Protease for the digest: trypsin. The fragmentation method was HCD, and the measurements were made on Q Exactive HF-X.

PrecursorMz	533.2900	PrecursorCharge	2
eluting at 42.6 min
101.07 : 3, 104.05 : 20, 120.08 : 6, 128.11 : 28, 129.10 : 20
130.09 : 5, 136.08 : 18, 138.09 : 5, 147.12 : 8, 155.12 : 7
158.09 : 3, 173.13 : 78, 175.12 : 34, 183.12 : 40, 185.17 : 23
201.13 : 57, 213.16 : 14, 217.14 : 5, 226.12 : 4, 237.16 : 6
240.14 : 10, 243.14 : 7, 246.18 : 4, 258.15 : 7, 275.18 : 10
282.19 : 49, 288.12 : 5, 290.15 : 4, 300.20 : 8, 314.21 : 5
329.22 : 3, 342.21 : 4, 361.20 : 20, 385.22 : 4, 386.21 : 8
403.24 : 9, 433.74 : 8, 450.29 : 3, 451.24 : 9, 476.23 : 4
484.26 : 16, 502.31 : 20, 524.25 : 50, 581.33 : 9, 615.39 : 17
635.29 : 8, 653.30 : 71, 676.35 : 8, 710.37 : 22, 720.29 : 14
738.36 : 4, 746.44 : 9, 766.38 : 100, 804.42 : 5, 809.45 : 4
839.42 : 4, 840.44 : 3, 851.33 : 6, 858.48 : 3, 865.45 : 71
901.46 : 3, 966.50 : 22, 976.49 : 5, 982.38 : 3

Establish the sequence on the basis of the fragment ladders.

Neutral precursor mass: 1064.565 Da, from m/z 533.2900 at charge 2+.

Take water plus a proton (19.018) as the start and read the y series from the C-terminus:
y1 175.12: +156.10 = R
y2 290.15: +115.03 = D
y4 524.25: +234.10 = a gap that could be A + Y, or F + S, or H + P
y5 653.30: +129.05 = E
y6 766.38: +113.08 = L/I
y7 865.45: +99.07 = V
y8 966.50: +101.05 = T
Beyond the last y ion, up to the whole peptide (MH+): 99.07 = V

The b series goes from the N-terminus, and its starting value is a proton (1.007):
b2 201.13: +200.12 = a gap that could be L/I + S, or T + V
b3 300.20: +99.07 = V

That gives VTVLE[gap 234.10]DR; these steps do not settle the rest. Leu and Ile weigh the same, so both are written L.

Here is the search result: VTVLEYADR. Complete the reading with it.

YA accounts for the 234.10 gap (calc. 234.100).
Calculated mass 1064.550 Da; observed 1064.565 Da.

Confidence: 0.99
Fragment ions:
  175.12 y1 +R
  290.15 y2 +D
  524.25 y4 +YA
  653.30 y5 +E
  766.38 y6 +L
  865.45 y7 +V
  966.50 y8 +T
  201.13 b2 +VT
  300.20 b3 +V
  158.09 y1-NH3
  635.29 y5-H2O
  183.12 b2-H2O
  282.19 b3-H2O
  173.13 a2
  185.17 int. VL-CO
  213.16 int. VL
  243.14 int. LE
  314.21 int. TVL
  342.21 int. VLE
  136.08 Imm-Y
Likely also present: KETMDDMMIVQGAK [z=3] - y1 147.12, b2 258.15, y3 275.18, y4 403.24, y5 502.31, y6 615.39, b6 720.29, y7 746.44, b8 982.38